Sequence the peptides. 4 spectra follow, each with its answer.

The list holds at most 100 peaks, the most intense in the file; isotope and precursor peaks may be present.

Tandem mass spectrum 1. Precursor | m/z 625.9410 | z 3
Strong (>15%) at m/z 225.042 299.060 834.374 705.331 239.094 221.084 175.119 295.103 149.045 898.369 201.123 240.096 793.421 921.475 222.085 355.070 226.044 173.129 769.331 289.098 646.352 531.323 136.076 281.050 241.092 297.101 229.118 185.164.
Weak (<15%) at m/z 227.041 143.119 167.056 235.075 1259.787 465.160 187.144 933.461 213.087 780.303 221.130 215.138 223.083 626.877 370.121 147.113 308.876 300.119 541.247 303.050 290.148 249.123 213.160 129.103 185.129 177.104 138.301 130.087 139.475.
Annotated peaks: 175.119 y1 | 235.075 b2 | 290.148 y2 | 300.119 b3-CH4SO | 465.160 b4 | 705.331 y6-CH4SO | 769.331 y6 | 780.303 b7 | 834.374 y7-CH4SO | 898.369 y7
Top hit: SM[+15.9949]ETSLDVVEGM[+15.9949]QFDR
Confidence: probable
Elemental formula: C76H122N20O31S2
Monoisotopic mass: 1874.8026 Da
Cleavages seen: 7 of 15
Observed mass: 1874.801 Da
Order not shown by the fragments: S1-M2, E3-T4, S5-D7, G11-F14

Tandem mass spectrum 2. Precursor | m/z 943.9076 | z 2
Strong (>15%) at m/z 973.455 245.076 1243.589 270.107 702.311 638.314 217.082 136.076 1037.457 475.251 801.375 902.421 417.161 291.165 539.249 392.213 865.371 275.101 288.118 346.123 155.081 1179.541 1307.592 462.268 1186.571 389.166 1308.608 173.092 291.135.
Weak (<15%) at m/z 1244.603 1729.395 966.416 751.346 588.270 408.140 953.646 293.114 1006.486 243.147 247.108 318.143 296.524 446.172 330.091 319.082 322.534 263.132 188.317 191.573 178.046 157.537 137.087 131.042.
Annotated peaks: 136.076 imm(Y) | 155.081 b2-H2O | 173.092 b2 | 217.082 internal TD | 245.076 internal DE | 270.107 b3-H2O | 275.101 internal EY-H2O | 288.118 b3 | 291.165 y3 | 293.114 internal EY | 346.123 internal TDE | 389.166 a4 | 392.213 y4 | 408.140 internal DEY | 417.161 b4 | 475.251 y5-CH4SO | 539.249 y5 | 588.270 y11-H2O++ | 638.314 y6-CH4SO | 702.311 y6 | 801.375 y7-CH4SO | 865.371 y7 | 902.421 y8-CH4SO | 966.416 y8 | 973.455 y9-CH4SO | 1037.457 y9 | 1186.571 y12-CH4SO | 1243.589 y13-CH4SO | 1244.603 y13-CH4SO isotope | 1307.592 y13
Top hit: ATDEYGGGVATYYM[+15.9949]TSGK
Confidence: secure
Elemental formula: C81H119N19O31S
Monoisotopic mass: 1885.8040 Da
Cleavages seen: 11 of 17
Observed mass: 1885.801 Da
Order not shown by the fragments: A1-T2, G6-V9, S16-K18

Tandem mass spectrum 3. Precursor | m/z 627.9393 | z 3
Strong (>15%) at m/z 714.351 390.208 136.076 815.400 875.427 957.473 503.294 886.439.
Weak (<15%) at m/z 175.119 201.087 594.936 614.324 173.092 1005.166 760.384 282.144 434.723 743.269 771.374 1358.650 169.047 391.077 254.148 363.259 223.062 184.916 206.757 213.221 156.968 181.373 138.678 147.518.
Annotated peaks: 136.076 imm(Y) | 175.119 y1 | 390.208 y3 | 503.294 y4 | 614.324 y5-NH3 | 743.269 b6 | 760.384 y6 | 875.427 y7
Top hit: M[+15.9949]QHESNYTDEQLSQR
Confidence: probable
Elemental formula: C75H116N24O31S
Monoisotopic mass: 1880.7959 Da
Cleavages seen: 6 of 14
Observed mass: 1880.796 Da
Order not shown by the fragments: M1-N6, Y7-T8, E10-Q11, S13-Q14

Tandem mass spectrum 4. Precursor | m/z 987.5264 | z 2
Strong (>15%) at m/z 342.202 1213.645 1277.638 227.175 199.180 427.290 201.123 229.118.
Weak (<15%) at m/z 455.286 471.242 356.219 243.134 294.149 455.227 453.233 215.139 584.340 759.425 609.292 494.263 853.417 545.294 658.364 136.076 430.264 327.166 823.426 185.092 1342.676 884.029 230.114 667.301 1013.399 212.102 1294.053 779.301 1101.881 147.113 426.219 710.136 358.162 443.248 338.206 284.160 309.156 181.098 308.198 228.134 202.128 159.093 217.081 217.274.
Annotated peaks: 147.113 y1 | 199.180 a2 | 201.123 internal SL | 202.128 internal SL isotope | 212.102 internal TQ-H2O | 215.139 internal TI | 227.175 b2 | 229.118 internal LD | 230.114 internal TQ | 243.134 internal LE | 294.149 y2 | 309.156 internal PTQ-H2O | 327.166 internal PTQ | 338.206 internal ILE-H2O | 342.202 b3 | 356.219 internal ILE | 427.290 a4 | 430.264 y4-CH4SO | 455.227 internal PTQQ | 455.286 b4 | 471.242 internal DILE | 494.263 y4 | 545.294 y5-CH4SO | 609.292 y5 | 759.425 y7-CH4SO | 823.426 y7 | 1213.645 y11-CH4SO | 1277.638 y11 | 1342.676 y12-CH4SO
Top hit: LLDILEPTQQTIDSLM[+15.9949]K
Confidence: secure
Elemental formula: C86H148N20O30S
Monoisotopic mass: 1973.0391 Da
Cleavages seen: 9 of 16
Observed mass: 1973.038 Da
Order not shown by the fragments: L5-E6, P7-Q10, T11-I12, S14-L15

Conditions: The sample under study is from Candidatus Electronema. Metaproteomics of freshwater sediment enriched in the cable bacterium Candidatus Electronema sp. GS, used to support genome-based models of sulfide oxidation, carbon fixation and long-distance electron transport. Lysate aliquots were solubilized in water or 20–100% formic acid to depolymerize resistant proteins before label-free proteomics. Conditions of this sample: material: freshwater sediment enrichment lysate. For digestion, trypsin was used. The peptides were measured on Q Exactive. Fragments with a clear isotope pattern were recalculated as singly charged ions.